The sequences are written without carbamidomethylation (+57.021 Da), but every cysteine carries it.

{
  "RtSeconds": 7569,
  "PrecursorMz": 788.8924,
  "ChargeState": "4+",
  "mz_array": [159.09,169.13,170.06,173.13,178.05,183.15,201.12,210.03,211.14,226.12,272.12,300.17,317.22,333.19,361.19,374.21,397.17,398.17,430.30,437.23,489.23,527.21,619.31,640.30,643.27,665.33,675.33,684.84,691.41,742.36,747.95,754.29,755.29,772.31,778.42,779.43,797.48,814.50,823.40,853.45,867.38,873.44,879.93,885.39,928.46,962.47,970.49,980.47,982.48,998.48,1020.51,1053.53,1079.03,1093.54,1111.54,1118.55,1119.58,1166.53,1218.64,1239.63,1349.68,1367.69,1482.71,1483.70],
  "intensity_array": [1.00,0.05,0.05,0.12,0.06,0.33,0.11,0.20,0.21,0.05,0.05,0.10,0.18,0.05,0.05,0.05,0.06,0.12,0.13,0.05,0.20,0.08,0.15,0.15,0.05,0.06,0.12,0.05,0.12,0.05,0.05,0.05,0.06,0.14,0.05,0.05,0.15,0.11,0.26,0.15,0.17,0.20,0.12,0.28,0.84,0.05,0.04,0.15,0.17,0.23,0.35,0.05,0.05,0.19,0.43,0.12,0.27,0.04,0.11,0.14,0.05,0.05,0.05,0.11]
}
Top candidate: TGSPNGEELILWPLYDQKEEYMELGLK, 99%
Molecular formula: C143H218N32O46S; Calculated mass: 3151.5424 Da; Intensity explained: 63%; Backbone bonds with an ion: 14 of 26
What each peak is: y_3 (317.22), y_4 (430.30), y_7 (853.45), y_9 (1111.54), y_10 (1239.63), y_11 (1367.69), y_12 (1482.71), y_13^2+ (823.40), y_14^2+ (879.93), y_15^2+ (928.46), y_15^3+ (619.31), b_7 (643.27), b_8 (772.31), b_9 (885.39), b_10 (998.48), y_11-H2O (1349.68), b_8-H2O (754.29), b_8-NH3 (755.29), b_9-H2O (867.38), b_10-H2O (980.47), b_11-H2O (1093.54), internal PL-CO (183.15), internal PL (211.14), internal LW (300.17), internal PLY (374.21), internal PNGE (398.17), internal PNGEE (527.21), internal PNGEEL (640.30), Imm-W (159.09)

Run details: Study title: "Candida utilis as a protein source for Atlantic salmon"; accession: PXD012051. The specimen is from Salmo salar. Sample conditions: material: blood plasma. Proteolysis: trypsin. Mass spectrometer: Q Exactive.